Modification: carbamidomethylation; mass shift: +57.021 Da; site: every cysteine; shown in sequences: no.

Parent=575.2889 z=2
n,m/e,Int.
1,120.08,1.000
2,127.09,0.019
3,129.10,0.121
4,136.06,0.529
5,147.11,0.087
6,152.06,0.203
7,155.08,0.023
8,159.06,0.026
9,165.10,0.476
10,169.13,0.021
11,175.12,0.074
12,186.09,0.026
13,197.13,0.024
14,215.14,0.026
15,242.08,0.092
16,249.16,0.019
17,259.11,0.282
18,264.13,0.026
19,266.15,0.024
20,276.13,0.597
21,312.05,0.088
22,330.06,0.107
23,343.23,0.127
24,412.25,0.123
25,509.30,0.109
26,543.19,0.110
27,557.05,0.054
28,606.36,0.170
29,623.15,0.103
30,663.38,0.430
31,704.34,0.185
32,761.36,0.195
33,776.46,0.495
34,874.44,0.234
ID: FQLGPPS(ph)PVK
Probability correct: 0.99
Alternatives: none found
Elemental formula: C51H81N12O16P
Intensity explained: 68%
Backbone bonds with an ion: 5 of 9
Fragment matches:
ion	m/z
y(1)	147.11
y(3)	343.23
y(6)	704.34
y(7)	761.36
y(8)	874.44
b(2)	276.13
y(1)-H2O	129.10
y(4)-H3PO4	412.25
y(5)-H3PO4	509.30
y(6)-H3PO4	606.36
y(7)-H3PO4	663.38
y(8)-H3PO4	776.46
b(2)-NH3	259.11
GP-CO internal	127.09
GP internal	155.08
PV-CO internal	169.13
PV internal	197.13
immonium F	120.08

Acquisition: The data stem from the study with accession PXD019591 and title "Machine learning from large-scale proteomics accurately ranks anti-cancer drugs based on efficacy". The sample material stems from Homo sapiens. The sample: material: cancer cell line. Digestion was done with trypsin. MS used: Q Exactive Plus.